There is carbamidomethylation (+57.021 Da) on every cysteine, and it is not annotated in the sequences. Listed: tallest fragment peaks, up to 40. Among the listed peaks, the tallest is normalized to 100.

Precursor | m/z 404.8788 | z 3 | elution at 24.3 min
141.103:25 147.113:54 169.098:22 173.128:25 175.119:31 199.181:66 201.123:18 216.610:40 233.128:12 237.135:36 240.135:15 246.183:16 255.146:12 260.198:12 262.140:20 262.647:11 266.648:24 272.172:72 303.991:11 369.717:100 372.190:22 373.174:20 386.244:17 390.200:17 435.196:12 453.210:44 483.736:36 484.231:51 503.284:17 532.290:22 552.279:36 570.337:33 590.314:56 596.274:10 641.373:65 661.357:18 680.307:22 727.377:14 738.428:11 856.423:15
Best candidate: VHSEVASLQDK (prob. 99%)
Modified residues: none
Matched intensity: 30%
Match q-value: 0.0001
Protein: Acyl-coenzyme A thioesterase 9, mitochondrial (ACOT9, Q3SWX2)
Taxon: Bos taurus
Fragment assignments: 147.113: y1; 237.135: b2; 262.140: y2; 372.190: y3-H2O; 373.174: y3-NH3; 390.200: y3; 435.196: b4-H2O; 453.210: b4; 503.284: y4; 552.279: b5; 590.314: y5; 661.357: y6
Likely interfering peptide: APAGQLPR, 2+, precursor 405.24. Ions: 169.098: b2; 175.119: y1; 240.135: b3; 272.172: y2; 570.337: y5; 641.373: y6; 738.428: y7

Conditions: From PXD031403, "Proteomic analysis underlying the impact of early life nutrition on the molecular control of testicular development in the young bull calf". Sample species: Bos taurus. Holstein bull calves were fed a high or moderate plane of nutrition for the first 12 weeks of life. Testes parenchyma proteomes were compared to see how early life nutrition affects testicular development. Sample conditions: material: testes parenchyma. The protease used was trypsin. Mass spectrometer: Q Exactive. Fragmentation method: HCD.